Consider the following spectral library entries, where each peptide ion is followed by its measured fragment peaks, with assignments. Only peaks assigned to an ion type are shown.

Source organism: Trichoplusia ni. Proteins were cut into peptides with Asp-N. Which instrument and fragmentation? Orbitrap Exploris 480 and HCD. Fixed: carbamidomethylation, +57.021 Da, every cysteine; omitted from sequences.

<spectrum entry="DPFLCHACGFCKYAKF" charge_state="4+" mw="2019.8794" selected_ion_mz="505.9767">
<MZ>120.081 133.043 136.076 166.087 185.092 200.140 209.105 213.088 270.102 274.122 289.134 294.182 298.099 360.156 363.204 365.219 369.135 477.223 516.891 517.225 528.284 554.585 590.771 603.606 656.378 694.818 774.831 816.411 831.379 1251.565</MZ>
<h>100 18 10 18 31 6 3 15 4 3 6 11 7 4 4 5 4 3 3 4 8 8 3 5 6 8 4 7 5 4</h>
<annotation>"immonium F" "immonium C(cam)" "immonium Y" "y1" "a2" "internal AK" "internal HA" "b2" "internal CH-CO" "internal LC" "internal CK" "y2" "internal CH" "b3" "internal KYA" "y3" "internal CHA" "y15⁴⁺" "y12³⁺" "y12³⁺ M+1" "y4" "y13³⁺" "y9²⁺" "y14³⁺" "y5" "y11²⁺" "y12²⁺" "y6" "y13²⁺" "y10"</annotation>
</spectrum>
Probability correct: 99%